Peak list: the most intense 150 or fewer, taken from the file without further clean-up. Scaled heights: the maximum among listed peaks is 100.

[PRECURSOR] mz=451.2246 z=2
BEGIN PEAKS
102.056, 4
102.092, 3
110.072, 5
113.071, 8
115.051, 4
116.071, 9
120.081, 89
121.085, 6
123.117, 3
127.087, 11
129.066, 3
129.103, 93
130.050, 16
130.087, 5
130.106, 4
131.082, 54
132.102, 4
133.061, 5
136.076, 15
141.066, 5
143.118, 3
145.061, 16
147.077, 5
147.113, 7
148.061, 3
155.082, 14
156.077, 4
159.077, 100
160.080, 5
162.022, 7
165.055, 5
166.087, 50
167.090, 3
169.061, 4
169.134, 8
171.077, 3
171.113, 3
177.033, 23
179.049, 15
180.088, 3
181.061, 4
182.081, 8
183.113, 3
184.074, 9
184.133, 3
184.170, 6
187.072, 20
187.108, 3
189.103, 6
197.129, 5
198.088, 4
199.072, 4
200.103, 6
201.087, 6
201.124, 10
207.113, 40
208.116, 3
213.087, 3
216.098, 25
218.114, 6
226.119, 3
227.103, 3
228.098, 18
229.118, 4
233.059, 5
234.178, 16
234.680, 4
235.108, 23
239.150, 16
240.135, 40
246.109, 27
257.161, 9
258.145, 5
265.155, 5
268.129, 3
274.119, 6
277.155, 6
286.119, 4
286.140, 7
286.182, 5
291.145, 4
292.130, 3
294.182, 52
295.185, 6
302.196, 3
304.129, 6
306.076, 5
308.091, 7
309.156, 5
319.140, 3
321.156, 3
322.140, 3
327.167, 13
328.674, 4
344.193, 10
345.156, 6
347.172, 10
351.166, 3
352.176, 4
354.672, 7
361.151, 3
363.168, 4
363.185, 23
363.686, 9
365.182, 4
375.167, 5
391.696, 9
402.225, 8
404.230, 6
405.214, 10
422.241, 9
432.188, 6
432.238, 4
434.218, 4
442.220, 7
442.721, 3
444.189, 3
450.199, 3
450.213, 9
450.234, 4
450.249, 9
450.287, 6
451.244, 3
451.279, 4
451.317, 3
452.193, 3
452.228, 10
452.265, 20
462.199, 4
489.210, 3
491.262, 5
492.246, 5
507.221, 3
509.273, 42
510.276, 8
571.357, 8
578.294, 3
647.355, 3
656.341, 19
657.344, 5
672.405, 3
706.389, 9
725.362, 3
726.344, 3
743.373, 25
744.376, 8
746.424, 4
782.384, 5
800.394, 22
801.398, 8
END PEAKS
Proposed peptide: TGSFSQKF [99%]
Chemical formula: C41H60N10O13
Theoretical neutral mass: 900.4341 Da
Explained intensity: 54%
Bonds covered: 7 of 7
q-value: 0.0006
Residues the ladder does not order: none
Peak identities:
- immonium F, 120.081
- immonium F iso1, 121.085
- a2, 131.082
- b2-H2O, 141.066
- GS internal, 145.061
- b2, 159.077
- b2 iso1, 160.080
- y1, 166.087
- y1 iso1, 167.090
- SQ-H2O internal, 198.088
- SF-CO internal, 207.113
- SF-CO internal iso1, 208.116
- SQ internal, 216.098
- a3, 218.114
- b3-H2O, 228.098
- SF internal, 235.108
- b3, 246.109
- QK internal, 257.161
- GSF-H2O internal, 274.119
- y2-NH3, 277.155
- GSF internal, 292.130
- y2, 294.182
- y2 iso1, 295.185
- SFS-H2O internal, 304.129
- SFS internal, 322.140
- y5++, 328.674
- SQK internal, 344.193
- FSQ-H2O internal, 345.156
- FSQ internal, 363.168
- y6-H2O++, 363.185
- y6-H2O++ iso1, 363.686
- b4-H2O, 375.167
- y7-H2O++, 391.696
- y3-H2O, 404.230
- y3-NH3, 405.214
- y3, 422.241
- parent-H2O++, 442.220
- parent-H2O++ iso1, 442.721
- SFSQ internal, 450.199
- b5-H2O, 462.199
- y4-H2O, 491.262
- y4-NH3, 492.246
- y4, 509.273
- y4 iso1, 510.276
- y5, 656.341
- y5 iso1, 657.344
- y6-H2O, 725.362
- y6-NH3, 726.344
- y6, 743.373
- y6 iso1, 744.376
- y7-H2O, 782.384
- y7, 800.394
- y7 iso1, 801.398

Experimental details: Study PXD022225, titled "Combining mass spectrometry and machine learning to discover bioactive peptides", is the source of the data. organism=Mus musculus. The peptides were measured without protease digestion. MS/MS fragmentation: HCD.